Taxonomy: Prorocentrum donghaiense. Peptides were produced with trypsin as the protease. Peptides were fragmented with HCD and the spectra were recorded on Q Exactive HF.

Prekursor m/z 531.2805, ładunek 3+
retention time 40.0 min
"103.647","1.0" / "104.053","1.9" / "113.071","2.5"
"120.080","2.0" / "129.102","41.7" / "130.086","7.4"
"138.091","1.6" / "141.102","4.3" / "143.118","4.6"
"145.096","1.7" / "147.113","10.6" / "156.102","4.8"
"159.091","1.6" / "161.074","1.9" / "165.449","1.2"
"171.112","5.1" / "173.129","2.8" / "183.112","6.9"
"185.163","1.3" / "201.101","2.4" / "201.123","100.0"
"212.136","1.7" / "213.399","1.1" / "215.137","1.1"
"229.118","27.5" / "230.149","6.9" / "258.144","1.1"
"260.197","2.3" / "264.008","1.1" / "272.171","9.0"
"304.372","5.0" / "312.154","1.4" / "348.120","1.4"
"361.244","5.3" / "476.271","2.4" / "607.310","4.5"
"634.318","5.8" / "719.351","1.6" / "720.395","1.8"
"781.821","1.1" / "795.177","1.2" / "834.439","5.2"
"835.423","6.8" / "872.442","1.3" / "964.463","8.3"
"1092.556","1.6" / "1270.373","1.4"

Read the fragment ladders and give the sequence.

For the precursor at m/z 531.2805 in charge state 3+, the neutral mass is 1590.820 Da.

Stepping through the y ions from the C-terminus, beginning from water plus a proton (19.018):
y1 147.113: +128.095 = K
y2 260.197: +113.084 = L/I
y3 361.244: +101.047 = T
y4 476.271: +115.027 = D
y5 607.310: +131.039 = M
y6 720.395: +113.085 = L/I
y7 835.423: +115.028 = D
y8 964.463: +129.040 = E
y9 1092.556: +128.093 = K
From the final y ion to the full peptide (MH+): 499.27 = an open gap

b ions, from the N-terminus, starting at a proton (1.007):
b2 229.118: +228.111 = perhaps D + L/I, or E + V, or M + P (order unknown)
b 872.442: +643.324 = an open gap

The complement of y 1092.556 lies 271.16 from b 229.118: an open gap

The steps fix [228.111 Da][271.16 Da]KEDLMDTLK, where a mass stands for residues that they leave open. L stands for leucine or isoleucine, which have the same mass.

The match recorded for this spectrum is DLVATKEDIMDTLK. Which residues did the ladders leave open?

228.111: DL, 228.111 by calculation
271.16: VAT, 271.153 by calculation
Calculated mass 1590.817 Da; observed 1590.820 Da.

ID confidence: confident
Assigned peaks: y1 = 147.113; y2 = 260.197; y3 = 361.244; y4 = 476.271; y5 = 607.310; y6 = 720.395; y7 = 835.423; y8 = 964.463; y9 = 1092.556; b2 = 229.118; b8 = 872.442; y1-H2O = 129.102; y1-NH3 = 130.086; a2 = 201.123; VA-CO internal = 143.118; VA internal = 171.112; TL internal = 215.137; TK internal = 230.149; KE internal = 258.144; MDT internal = 348.120; imm(M) = 104.053